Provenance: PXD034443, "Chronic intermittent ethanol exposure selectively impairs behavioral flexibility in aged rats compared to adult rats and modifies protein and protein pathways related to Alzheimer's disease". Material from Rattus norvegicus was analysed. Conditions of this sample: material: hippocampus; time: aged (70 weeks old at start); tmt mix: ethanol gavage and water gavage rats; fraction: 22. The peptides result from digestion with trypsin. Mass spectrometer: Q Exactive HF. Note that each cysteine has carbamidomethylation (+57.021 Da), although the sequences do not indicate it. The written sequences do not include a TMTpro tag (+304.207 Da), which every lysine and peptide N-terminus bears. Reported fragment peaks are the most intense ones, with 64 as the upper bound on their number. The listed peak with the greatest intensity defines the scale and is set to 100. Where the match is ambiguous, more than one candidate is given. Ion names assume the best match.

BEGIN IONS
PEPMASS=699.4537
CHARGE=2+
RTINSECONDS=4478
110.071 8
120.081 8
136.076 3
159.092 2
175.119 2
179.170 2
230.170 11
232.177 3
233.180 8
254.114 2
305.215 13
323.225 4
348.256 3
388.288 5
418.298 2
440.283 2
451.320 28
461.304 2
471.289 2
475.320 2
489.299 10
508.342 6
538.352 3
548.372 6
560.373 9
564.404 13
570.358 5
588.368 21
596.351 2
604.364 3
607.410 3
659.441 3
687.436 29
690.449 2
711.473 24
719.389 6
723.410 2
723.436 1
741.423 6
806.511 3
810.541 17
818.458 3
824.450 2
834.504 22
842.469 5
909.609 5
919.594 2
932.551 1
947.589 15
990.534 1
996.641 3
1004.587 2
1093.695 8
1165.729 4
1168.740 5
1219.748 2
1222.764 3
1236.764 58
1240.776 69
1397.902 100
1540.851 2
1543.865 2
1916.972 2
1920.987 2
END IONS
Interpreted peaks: 120.081 (imm(F)) | 305.215 (intact tag) | 451.320 (y1+) | 461.304 (a2+) | 471.289 (b2-H2O+) | 489.299 (b2+) | 560.373 (a3+) | 564.404 (y2+) | 570.358 (b3-H2O+) | 588.368 (b3+) | 659.441 (a4+) | 687.436 (b4+) | 690.449 (precursor-H2O++) | 711.473 (y3+) | 806.511 (a5+) | 810.541 (y4+) | 834.504 (b5+) | 909.609 (y5+) | 919.594 (a6+) | 947.589 (b6+) | 996.641 (y6+) | 1397.902 (precursor+)
Suggested sequence: PSVVFLK
Posterior probability: 99%
Alternatives: none in contention
Modified residues: only the fixed ones; Error: -0.8 ppm; Bonds covered: 6 of 6; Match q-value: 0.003; Source protein: Bis(5'-adenosyl)-triphosphatase (Fhit, Q9JIX3); Organism: Rattus norvegicus